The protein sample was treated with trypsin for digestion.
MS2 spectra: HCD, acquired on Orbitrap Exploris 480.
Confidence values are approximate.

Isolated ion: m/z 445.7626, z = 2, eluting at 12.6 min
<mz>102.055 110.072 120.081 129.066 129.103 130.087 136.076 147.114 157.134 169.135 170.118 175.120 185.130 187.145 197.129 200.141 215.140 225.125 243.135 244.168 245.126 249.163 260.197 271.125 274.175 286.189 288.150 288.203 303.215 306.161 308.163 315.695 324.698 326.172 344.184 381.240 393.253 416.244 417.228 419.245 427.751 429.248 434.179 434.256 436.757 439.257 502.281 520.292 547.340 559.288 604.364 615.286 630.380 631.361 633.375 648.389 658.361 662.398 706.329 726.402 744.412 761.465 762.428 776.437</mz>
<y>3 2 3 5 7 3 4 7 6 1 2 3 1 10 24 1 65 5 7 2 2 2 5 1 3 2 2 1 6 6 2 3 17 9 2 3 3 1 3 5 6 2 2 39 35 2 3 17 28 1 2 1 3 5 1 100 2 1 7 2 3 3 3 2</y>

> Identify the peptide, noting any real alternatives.
EITIMRK
Assignment confidence: 0.99
Other candidates: none

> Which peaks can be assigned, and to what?
648.39 y5; 215.14 a2; 434.26 y3; 436.76 prec-H2O++; 547.34 y4; 324.70 y5++; 326.17 b3-H2O; 243.14 b2; 129.10 y1-H2O; 147.11 y1; 303.22 y2; 631.36 y5-NH3; 225.13 b2-H2O; 102.06 a1; 381.24 y6++; 630.38 y5-H2O; 417.23 y3-NH3; 744.41 b6; 130.09 y1-NH3; 274.18 y4++; 502.28 internal TIMR; 315.70 y5-H2O++; 344.18 b3; 286.19 y2-NH3; 726.40 b6-H2O; 439.26 b4-H2O; 288.15 internal MR; 416.24 y3-H2O